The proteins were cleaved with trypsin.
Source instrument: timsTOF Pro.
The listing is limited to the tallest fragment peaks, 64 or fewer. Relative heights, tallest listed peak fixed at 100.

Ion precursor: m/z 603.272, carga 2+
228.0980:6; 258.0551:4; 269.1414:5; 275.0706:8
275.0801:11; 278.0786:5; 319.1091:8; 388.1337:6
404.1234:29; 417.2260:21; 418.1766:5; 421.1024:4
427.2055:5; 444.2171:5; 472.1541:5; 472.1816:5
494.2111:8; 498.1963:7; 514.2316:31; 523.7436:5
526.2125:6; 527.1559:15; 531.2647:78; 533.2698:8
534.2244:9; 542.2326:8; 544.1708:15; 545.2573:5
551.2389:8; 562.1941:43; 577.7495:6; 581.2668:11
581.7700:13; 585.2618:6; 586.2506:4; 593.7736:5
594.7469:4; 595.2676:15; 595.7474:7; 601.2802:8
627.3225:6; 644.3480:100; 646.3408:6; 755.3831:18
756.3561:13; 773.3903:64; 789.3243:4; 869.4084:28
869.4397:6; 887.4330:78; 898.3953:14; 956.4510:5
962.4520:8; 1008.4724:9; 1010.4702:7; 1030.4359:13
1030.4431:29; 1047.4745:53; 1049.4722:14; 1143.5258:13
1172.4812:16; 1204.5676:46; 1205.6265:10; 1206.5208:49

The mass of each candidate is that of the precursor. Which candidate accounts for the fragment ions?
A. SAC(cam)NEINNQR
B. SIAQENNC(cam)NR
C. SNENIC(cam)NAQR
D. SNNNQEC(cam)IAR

Result: A, SAC(cam)NEINNQR.

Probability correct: 99%
Annotated peaks:
ion	m/z
internal-C(cam)N	275.0801
b3	319.1091
internal-C(cam)NE	404.1234
y3	417.2260
y7++	444.2171
y4-NH3	514.2316
y4	531.2647
y9-NH3++	551.2389
b5	562.1941
p-NH3++	594.7469
y5-NH3	627.3225
y5	644.3480
y6-H2O	755.3831
y6-NH3	756.3561
y6	773.3903
b7	789.3243
y7-H2O	869.4084
y7	887.4330
y8-NH3	1030.4359
y8	1047.4745